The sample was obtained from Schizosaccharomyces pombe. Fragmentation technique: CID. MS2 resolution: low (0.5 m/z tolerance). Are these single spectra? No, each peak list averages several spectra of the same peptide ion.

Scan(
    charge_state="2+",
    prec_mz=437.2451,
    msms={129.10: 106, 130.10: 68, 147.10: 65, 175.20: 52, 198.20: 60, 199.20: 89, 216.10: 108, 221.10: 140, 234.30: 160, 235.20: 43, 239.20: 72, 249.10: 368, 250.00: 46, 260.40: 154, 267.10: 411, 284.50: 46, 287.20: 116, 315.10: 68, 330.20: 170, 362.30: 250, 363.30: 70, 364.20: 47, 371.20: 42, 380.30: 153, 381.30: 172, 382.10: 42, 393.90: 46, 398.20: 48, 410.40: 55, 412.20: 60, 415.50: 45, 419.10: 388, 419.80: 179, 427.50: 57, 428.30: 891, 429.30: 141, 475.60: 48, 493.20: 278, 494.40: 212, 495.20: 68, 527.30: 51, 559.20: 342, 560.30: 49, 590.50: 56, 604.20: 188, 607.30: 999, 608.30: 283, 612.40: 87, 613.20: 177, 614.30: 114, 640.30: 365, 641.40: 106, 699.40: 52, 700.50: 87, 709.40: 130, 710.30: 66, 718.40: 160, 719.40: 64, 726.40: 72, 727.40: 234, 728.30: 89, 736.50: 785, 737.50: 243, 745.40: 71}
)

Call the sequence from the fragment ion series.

The uncharged mass of the precursor at m/z 437.2451 (2+) is 872.476 Da.

Series: y; read from: C-terminus; start: water plus a proton (19.018):
y1 147.10: +128.08 = K/Q
y2 234.30: +87.20 = S
y3 381.30: +147.00 = F
y5 607.30: +226.00 = a mass that would fit E + P, or L/I + L/I
y6 736.50: +129.20 = E
Subtract the last y ion from the whole peptide (MH+): 136.98 = H

We read the b series from the N-terminus, starting from a proton (1.007):
b2 267.10: +266.09 = a mass that would fit C + Y, or E + H
b3 380.30: +113.20 = L/I
b4 493.20: +112.90 = L/I
b5 640.30: +147.10 = F
b6 727.40: +87.10 = S
End of the b ladder to MH+ - H2O: 128.07 = K/Q

Peptide: HEILFSK | calculated mass: 872.476 Da. Note that the steps do not separate L from I or K from Q.

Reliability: 99%
Annotation: y(1)-18 (129.10) | y(1) (147.10) | y(2)-18 (216.10) | y(2) (234.30) | a(2) (239.20) | b(2)-18 (249.10) | b(2) (267.10) | b(3)-18 (362.30) | b(3) (380.30) | y(3) (381.30) | y(3) 13C (382.10) | precursor-18^2 (428.30) | b(4) (493.20) | y(5) (607.30) | y(5) 13C (608.30) | b(5) (640.30) | b(5) 13C (641.40) | a(6) (699.40) | b(6)-18 (709.40) | b(6)-18 13C (710.30) | y(6)-18 (718.40) | b(6) (727.40) | b(6) 13C (728.30) | y(6) (736.50) | y(6) 13C (737.50)